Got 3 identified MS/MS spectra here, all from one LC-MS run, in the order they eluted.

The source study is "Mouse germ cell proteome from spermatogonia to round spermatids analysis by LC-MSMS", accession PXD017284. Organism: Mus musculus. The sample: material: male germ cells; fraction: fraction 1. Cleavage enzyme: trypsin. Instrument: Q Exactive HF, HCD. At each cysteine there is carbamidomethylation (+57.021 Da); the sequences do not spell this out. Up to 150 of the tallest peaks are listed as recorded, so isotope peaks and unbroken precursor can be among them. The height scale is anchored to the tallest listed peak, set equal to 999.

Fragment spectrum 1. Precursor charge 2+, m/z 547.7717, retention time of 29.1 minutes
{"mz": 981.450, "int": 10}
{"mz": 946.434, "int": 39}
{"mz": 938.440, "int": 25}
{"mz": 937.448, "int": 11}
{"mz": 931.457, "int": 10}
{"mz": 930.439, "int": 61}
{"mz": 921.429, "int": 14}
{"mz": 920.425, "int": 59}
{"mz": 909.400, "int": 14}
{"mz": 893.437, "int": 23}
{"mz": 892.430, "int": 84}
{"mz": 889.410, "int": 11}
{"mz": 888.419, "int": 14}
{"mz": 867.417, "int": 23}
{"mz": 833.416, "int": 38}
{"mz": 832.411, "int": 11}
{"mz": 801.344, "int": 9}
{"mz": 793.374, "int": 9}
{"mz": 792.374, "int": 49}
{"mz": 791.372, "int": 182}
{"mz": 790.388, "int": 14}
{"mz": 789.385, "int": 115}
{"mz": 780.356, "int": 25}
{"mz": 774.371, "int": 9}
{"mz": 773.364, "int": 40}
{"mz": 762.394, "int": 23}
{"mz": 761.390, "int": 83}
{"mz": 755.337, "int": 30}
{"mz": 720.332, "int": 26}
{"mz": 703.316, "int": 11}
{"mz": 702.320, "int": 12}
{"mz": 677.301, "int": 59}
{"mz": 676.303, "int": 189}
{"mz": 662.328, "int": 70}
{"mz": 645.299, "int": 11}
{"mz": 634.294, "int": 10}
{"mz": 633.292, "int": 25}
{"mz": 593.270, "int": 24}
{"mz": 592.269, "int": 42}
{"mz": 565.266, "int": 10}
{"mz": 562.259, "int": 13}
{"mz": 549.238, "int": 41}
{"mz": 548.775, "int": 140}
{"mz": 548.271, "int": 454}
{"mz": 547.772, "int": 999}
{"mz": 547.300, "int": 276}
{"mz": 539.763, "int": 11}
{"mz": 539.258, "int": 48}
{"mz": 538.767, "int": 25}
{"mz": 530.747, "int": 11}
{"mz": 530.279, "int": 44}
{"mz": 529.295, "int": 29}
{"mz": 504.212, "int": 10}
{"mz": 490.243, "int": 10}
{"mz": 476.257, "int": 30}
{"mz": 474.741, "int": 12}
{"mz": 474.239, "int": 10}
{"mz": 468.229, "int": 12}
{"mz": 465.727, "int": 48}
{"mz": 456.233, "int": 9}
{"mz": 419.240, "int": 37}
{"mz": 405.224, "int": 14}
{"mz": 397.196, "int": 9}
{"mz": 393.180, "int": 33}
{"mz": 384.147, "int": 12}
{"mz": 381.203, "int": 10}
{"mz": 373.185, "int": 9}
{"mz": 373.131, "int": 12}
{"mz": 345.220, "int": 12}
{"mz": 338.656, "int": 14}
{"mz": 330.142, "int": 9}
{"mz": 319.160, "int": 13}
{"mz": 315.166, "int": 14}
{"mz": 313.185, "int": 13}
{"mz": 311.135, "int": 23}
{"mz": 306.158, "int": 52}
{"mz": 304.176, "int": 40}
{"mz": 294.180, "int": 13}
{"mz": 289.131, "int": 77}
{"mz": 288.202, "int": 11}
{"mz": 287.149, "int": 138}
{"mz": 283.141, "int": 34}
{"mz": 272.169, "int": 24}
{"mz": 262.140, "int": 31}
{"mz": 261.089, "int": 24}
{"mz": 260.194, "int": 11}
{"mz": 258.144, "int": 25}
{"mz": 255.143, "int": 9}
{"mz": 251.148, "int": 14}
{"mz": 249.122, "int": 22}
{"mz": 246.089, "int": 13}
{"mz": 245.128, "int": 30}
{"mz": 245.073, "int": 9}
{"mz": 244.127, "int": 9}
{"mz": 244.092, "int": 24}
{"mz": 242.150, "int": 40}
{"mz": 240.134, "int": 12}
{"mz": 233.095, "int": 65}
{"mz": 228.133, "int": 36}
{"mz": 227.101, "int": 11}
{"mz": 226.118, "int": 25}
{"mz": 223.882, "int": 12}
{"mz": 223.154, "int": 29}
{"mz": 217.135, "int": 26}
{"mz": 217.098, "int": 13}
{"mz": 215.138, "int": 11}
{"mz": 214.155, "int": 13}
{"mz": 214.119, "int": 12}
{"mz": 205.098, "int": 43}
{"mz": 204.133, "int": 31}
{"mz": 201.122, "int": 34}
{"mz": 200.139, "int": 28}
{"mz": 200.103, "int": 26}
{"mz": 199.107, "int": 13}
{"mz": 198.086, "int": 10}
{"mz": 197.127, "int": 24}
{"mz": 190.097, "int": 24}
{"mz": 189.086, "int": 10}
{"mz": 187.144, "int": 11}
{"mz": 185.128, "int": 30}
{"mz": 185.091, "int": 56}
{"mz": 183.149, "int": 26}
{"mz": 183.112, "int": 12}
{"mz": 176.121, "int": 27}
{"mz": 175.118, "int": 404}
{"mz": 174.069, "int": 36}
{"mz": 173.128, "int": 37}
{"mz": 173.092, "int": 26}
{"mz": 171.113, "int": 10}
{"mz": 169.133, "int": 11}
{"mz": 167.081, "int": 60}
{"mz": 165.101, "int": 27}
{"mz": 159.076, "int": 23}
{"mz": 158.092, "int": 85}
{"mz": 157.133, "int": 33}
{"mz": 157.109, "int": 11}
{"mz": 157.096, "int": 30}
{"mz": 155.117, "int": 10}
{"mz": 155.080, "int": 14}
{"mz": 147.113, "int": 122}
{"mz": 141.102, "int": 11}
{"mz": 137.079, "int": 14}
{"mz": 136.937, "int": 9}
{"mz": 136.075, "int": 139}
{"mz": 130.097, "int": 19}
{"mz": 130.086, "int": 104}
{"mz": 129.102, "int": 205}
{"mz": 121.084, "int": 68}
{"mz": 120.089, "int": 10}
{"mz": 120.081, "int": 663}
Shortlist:
* FREDQIMR - very strong
Modifications: none
From protein: Kinesin-like protein KIF15 (Kif15, Q6P9L6)
Residues: 462-469
Peak annotations: {"175.118": "y1 +R", "306.158": "y2 +M", "419.240": "y3 +I", "662.328": "y5 +DQ", "791.372": "y6 +E", "474.239": "y7++ +R", "304.176": "b2 +FR", "676.303": "b5 +EDQ", "338.656": "b5++", "789.385": "b6 +I", "920.425": "b7 +M", "157.109": "y1-H2O", "158.092": "y1-NH3", "289.131": "y2-NH3", "530.279": "y4-NH3", "645.299": "y5-NH3", "773.364": "y6-H2O", "930.439": "y7-NH3", "465.727": "y7-NH3++", "287.149": "b2-NH3", "330.142": "b5-NH3++", "405.224": "a3", "761.390": "a6", "892.430": "a7", "538.767": "precursor-H2O++", "539.258": "precursor-NH3++", "547.772": "precursor++", "214.155": "internal QI-CO", "242.150": "internal QI", "244.092": "internal DQ", "373.131": "internal EDQ", "120.081": "Imm-F", "121.084": "Imm-F iso1", "176.121": "y1 iso1", "474.741": "y7++ iso1", "539.763": "precursor-NH3++ iso1", "548.271": "precursor++ iso1", "548.775": "precursor++ iso2", "677.301": "b5 iso1", "762.394": "a6 iso1", "774.371": "y6-H2O iso1", "790.388": "b6 iso1", "792.374": "y6 iso1", "793.374": "y6 iso2", "893.437": "a7 iso1", "921.429": "b7 iso1"}

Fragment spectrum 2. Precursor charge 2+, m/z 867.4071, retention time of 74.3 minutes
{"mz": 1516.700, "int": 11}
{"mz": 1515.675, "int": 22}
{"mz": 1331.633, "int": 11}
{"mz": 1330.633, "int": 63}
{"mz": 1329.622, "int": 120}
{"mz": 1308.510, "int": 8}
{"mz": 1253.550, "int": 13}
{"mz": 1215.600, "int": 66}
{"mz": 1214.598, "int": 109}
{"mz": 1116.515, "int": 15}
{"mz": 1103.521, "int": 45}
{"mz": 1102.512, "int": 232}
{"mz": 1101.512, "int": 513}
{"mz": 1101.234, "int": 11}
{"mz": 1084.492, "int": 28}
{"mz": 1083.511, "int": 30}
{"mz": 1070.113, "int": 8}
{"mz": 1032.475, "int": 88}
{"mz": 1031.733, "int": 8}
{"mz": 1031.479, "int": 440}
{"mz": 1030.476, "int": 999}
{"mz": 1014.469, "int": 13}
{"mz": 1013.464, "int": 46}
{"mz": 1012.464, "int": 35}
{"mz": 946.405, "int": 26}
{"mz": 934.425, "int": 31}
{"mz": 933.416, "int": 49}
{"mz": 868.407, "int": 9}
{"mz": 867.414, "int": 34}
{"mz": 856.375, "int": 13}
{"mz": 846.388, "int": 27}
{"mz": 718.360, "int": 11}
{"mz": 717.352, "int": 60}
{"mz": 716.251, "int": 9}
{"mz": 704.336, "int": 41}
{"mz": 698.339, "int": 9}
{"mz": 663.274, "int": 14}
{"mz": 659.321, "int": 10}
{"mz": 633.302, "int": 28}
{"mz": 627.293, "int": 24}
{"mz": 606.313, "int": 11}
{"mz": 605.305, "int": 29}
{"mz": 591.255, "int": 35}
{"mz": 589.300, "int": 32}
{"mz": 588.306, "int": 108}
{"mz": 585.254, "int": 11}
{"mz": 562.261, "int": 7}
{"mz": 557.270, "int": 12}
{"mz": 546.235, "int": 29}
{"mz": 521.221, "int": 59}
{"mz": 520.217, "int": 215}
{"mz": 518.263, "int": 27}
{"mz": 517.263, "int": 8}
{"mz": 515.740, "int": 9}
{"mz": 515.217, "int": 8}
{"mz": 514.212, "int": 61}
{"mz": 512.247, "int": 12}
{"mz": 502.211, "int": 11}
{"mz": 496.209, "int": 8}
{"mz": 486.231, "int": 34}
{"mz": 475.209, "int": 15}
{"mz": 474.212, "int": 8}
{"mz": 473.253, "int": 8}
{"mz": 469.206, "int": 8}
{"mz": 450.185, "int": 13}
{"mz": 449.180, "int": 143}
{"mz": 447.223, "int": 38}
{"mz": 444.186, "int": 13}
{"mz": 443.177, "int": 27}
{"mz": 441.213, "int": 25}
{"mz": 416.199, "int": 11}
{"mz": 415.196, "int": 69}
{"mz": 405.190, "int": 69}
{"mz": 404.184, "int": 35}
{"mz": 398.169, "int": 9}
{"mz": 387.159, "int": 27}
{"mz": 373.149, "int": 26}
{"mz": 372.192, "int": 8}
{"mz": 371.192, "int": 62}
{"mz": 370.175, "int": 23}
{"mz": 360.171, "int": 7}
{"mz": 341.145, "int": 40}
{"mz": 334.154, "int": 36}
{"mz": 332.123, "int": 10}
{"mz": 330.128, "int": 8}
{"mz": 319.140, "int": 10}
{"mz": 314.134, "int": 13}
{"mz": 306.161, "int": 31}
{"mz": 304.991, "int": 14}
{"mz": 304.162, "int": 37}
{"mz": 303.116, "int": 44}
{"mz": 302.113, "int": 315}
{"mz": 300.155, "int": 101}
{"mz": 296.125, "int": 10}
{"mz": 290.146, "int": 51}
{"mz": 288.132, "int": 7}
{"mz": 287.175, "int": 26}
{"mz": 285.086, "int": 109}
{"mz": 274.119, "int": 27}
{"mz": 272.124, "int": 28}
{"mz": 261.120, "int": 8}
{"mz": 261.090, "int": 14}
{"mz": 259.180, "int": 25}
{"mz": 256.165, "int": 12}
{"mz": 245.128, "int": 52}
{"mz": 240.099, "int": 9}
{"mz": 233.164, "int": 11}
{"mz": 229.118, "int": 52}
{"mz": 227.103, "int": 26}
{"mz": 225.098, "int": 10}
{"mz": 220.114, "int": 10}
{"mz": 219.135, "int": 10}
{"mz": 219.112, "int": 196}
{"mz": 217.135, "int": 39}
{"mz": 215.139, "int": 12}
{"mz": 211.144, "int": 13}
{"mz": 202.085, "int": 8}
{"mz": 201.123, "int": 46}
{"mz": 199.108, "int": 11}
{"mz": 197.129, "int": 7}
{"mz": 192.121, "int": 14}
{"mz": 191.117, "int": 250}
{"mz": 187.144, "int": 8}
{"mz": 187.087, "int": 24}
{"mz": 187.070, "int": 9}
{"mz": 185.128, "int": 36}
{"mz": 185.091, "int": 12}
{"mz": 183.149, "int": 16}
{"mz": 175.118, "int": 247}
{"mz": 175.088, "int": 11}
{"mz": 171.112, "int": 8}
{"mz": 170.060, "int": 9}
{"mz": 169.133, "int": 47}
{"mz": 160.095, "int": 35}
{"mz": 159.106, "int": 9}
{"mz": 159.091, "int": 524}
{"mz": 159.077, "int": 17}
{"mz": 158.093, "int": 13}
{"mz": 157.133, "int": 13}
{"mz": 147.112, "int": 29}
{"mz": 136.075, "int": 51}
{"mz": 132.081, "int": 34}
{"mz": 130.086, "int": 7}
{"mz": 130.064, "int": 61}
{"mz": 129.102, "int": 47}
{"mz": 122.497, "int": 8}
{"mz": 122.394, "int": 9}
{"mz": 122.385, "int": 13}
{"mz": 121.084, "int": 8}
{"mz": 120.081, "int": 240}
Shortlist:
* AFWDIAPSEEAINDR - very strong
Modifications: none
Peak annotations: {"175.118": "y1 +R", "290.146": "y2 +D", "404.184": "y3 +N", "588.306": "y5 +AI", "717.352": "y6 +E", "846.388": "y7 +E", "933.416": "y8 +S", "1030.476": "y9 +P", "515.740": "y9++", "1101.512": "y10 +A", "1214.598": "y11 +I", "1329.622": "y12 +D", "219.112": "b2 +AF", "405.190": "b3 +W", "520.217": "b4 +D", "633.302": "b5 +I", "704.336": "b6 +A", "158.093": "y1-NH3", "387.159": "y3-NH3", "1012.464": "y9-H2O", "1083.511": "y10-H2O", "1084.492": "y10-NH3", "502.211": "b4-H2O", "191.117": "a2", "605.305": "a5", "157.133": "internal IA-CO", "185.091": "internal PS", "185.128": "internal IA", "201.123": "internal DI-CO", "229.118": "internal DI", "274.119": "internal WD-CO", "296.125": "internal PSE-H2O", "300.155": "internal DIA", "302.113": "internal WD", "306.161": "internal FW-CO", "314.134": "internal PSE", "330.128": "internal EEA", "334.154": "internal FW", "415.196": "internal WDI", "443.177": "internal PSEE", "449.180": "internal FWD", "486.231": "internal WDIA", "514.212": "internal PSEEA", "562.261": "internal FWDI", "627.293": "internal PSEEAI", "120.081": "Imm-F", "159.091": "Imm-W", "121.084": "Imm-F iso1", "160.095": "Imm-W iso1", "192.121": "a2 iso1", "220.114": "b2 iso1", "303.116": "internal WD iso1", "416.199": "internal WDI iso1", "450.185": "internal FWD iso1", "515.217": "internal PSEEA iso1", "521.221": "b4 iso1", "606.313": "a5 iso1", "718.360": "y6 iso1", "934.425": "y8 iso1", "1031.479": "y9 iso1", "1032.475": "y9 iso2", "1102.512": "y10 iso1", "1103.521": "y10 iso2", "1215.600": "y11 iso1", "1330.633": "y12 iso1", "1331.633": "y12 iso2"}

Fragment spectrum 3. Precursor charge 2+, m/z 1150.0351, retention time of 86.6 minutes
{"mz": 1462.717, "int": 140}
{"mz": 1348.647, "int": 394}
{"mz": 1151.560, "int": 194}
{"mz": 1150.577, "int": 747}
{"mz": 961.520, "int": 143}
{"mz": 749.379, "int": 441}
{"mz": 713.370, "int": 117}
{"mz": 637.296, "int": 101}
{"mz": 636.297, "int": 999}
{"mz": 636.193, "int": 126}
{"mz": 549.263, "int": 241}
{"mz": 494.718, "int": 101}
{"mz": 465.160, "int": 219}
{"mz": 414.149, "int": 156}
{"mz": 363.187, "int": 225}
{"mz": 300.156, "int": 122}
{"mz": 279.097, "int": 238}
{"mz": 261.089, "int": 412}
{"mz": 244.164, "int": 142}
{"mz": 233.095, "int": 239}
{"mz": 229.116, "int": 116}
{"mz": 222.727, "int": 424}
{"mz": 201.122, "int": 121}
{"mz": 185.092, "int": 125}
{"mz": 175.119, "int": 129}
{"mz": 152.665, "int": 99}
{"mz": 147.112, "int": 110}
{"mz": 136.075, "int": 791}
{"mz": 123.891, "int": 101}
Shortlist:
* EMYDADLLEEEVIISWSEK - strong
Modifications: none
From protein: Eukaryotic translation initiation factor 5 (Eif5, P59325)
Residues: 337-355
Peak annotations: {"147.112": "y1 +K", "363.187": "y3 +SE", "549.263": "y4 +W", "636.297": "y5 +S", "749.379": "y6 +I", "961.520": "y8 +VI", "1348.647": "y11 +EEE", "261.089": "b2 +EM", "233.095": "a2", "201.122": "internal IS", "229.116": "internal DL", "279.097": "internal YD", "300.156": "internal ADL", "465.160": "internal YDAD", "136.075": "Imm-Y", "637.296": "y5 iso1"}